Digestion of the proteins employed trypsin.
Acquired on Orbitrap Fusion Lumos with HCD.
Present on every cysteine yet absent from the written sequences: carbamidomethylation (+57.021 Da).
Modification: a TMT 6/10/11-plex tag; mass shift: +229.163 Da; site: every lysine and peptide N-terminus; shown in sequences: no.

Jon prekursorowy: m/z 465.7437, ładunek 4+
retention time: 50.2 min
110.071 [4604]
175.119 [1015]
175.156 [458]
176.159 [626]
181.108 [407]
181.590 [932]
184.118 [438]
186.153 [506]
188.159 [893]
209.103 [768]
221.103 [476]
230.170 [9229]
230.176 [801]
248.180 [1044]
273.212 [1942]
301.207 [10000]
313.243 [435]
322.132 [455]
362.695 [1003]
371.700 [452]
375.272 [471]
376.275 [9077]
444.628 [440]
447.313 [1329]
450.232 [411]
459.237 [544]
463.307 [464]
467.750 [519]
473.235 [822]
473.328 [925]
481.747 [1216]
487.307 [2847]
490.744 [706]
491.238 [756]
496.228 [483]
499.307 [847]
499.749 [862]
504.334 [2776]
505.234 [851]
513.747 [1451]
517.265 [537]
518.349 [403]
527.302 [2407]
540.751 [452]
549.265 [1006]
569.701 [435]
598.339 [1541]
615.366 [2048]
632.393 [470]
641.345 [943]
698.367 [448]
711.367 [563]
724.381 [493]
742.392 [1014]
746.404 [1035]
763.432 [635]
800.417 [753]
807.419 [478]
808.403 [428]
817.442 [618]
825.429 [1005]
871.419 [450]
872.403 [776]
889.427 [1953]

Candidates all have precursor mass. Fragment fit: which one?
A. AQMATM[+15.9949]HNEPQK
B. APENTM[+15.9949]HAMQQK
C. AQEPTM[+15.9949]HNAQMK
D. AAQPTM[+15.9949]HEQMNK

APENTM[+15.9949]HAMQQK, listed as B. b and y ions that find a matching peak: 3 for A, 11 for B, 2 for C and 2 for D.

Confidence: firm
Fragment matches:
| m/z | ion |
|---|---|
| 301.207 | b1 |
| 230.170 | cleaved tag |
| 376.275 | y1 |
| 110.071 | Imm-H |
| 487.307 | y2-NH3 |
| 504.334 | y2 |
| 527.302 | b3 |
| 615.366 | y3-NH3 |
| 889.427 | b6 |
| 273.212 | a1 |
| 513.747 | b7++ |
| 746.404 | y4-NH3 |
| 742.392 | b5 |
| 549.265 | b8++ |
| 825.429 | b6-CH4SO |
| 641.345 | b4 |
| 505.234 | b7-NH3++ |
| 499.307 | a3 |
| 872.403 | b6-NH3 |
| 209.103 | internal HA |
| 763.432 | y4 |
| 817.442 | y5-NH3 |
| 724.381 | b5-H2O |
| 632.393 | y3 |
| 540.751 | b8-NH3++ |
| 871.419 | b6-H2O |
| 181.108 | internal HA-CO |